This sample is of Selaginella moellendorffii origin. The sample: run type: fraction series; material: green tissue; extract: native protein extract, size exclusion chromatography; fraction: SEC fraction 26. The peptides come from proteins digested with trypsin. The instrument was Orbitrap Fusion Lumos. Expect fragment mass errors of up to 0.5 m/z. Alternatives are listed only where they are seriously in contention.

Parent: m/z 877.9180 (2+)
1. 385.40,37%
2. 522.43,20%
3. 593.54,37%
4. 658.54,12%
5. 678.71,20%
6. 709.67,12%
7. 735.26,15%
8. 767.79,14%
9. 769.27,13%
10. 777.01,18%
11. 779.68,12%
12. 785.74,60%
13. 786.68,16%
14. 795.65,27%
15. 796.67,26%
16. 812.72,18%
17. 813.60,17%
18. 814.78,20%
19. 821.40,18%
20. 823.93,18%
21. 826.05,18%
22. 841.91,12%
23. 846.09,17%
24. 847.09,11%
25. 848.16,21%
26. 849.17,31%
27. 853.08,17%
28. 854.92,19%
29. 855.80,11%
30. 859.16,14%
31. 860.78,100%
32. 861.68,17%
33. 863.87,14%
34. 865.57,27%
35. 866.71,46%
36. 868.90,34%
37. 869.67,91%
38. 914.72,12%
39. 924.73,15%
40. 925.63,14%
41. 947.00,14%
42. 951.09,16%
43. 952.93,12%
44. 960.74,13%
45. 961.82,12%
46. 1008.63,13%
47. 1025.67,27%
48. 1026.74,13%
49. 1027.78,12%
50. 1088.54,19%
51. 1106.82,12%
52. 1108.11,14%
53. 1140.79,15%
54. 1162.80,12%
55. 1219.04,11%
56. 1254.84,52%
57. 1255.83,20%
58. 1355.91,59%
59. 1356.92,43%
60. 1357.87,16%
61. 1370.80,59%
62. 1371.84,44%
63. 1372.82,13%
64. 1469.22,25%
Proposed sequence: NATLTNDTESDAHPIR
Match probability: 0.99
Other contenders: nothing close
Modified residues: none
Molecular formula: C71H115N23O29
Calculated mass: 1753.8231 Da
Precursor error: -0.9 ppm
Bond coverage: 11 of 15
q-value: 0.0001
Residues the ladder does not order: N1-A2, S10-D11, P14-R16
Ions assigned:
1. 385.40,37% = y(3)
2. 522.43,20% = y(4)
3. 593.54,37% = y(5)
4. 658.54,12% = ?
5. 678.71,20% = y(12) 2+
6. 709.67,12% = ?
7. 735.26,15% = y(13) 2+
8. 767.79,14% = ?
9. 769.27,13% = ?
10. 777.01,18% = ?
11. 779.68,12% = ?
12. 785.74,60% = y(14) 2+
13. 786.68,16% = ?
14. 795.65,27% = y(7)
15. 796.67,26% = ?
16. 812.72,18% = ?
17. 813.60,17% = ?
18. 814.78,20% = ?
19. 821.40,18% = ?
20. 823.93,18% = ?
21. 826.05,18% = ?
22. 841.91,12% = ?
23. 846.09,17% = ?
24. 847.09,11% = ?
25. 848.16,21% = ?
26. 849.17,31% = ?
27. 853.08,17% = ?
28. 854.92,19% = ?
29. 855.80,11% = ?
30. 859.16,14% = ?
31. 860.78,100% = ?
32. 861.68,17% = ?
33. 863.87,14% = ?
34. 865.57,27% = ?
35. 866.71,46% = ?
36. 868.90,34% = parent-H2O 2+
37. 869.67,91% = ?
38. 914.72,12% = ?
39. 924.73,15% = y(8)
40. 925.63,14% = ?
41. 947.00,14% = ?
42. 951.09,16% = ?
43. 952.93,12% = ?
44. 960.74,13% = b(9)
45. 961.82,12% = ?
46. 1008.63,13% = y(9)-NH3
47. 1025.67,27% = y(9)
48. 1026.74,13% = y(9) iso1
49. 1027.78,12% = ?
50. 1088.54,19% = ?
51. 1106.82,12% = ?
52. 1108.11,14% = ?
53. 1140.79,15% = y(10)
54. 1162.80,12% = b(11)
55. 1219.04,11% = ?
56. 1254.84,52% = y(11)
57. 1255.83,20% = y(11) iso1
58. 1355.91,59% = y(12)
59. 1356.92,43% = y(12) iso1
60. 1357.87,16% = ?
61. 1370.80,59% = b(13)
62. 1371.84,44% = b(13) iso1
63. 1372.82,13% = ?
64. 1469.22,25% = ?